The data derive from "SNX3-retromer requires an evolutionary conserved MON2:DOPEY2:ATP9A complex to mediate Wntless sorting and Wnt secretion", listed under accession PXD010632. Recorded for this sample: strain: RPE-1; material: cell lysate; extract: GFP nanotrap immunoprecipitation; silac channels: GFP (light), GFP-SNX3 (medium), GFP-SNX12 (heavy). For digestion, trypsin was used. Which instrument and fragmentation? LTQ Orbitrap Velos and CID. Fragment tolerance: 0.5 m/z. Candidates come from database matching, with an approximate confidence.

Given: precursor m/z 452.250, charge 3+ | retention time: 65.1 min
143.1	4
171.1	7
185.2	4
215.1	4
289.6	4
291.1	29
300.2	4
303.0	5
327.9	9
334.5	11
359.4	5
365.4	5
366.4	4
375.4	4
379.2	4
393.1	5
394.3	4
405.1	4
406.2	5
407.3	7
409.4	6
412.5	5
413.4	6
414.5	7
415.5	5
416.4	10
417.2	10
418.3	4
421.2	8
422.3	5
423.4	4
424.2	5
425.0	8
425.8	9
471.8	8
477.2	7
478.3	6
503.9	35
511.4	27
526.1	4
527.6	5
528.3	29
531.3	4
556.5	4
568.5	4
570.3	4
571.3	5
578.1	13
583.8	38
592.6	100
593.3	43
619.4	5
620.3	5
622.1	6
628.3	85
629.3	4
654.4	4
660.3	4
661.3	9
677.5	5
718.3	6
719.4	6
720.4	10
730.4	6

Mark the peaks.
143.1 (a2), 171.1 (b2), 185.2 (y1), 300.2 (b3), 477.2 (y3), 528.3 (b5 or y8^2+), 578.1 (y4), 583.8 (y9-H2O^2+), 592.6 (y9^2+), 628.3 (y10^2+)

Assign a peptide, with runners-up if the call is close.
VAELDK[Label:13C(6)15N(2)]ITYER[Label:13C(6)15N(4)] - 99%

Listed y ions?
y1, y3, y4, y9 and y10.

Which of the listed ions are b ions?
b2 and b3.

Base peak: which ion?
That's y9^2+ at m/z 592.6, in other words the last 9 residues (ELDKITYER), charge 2+.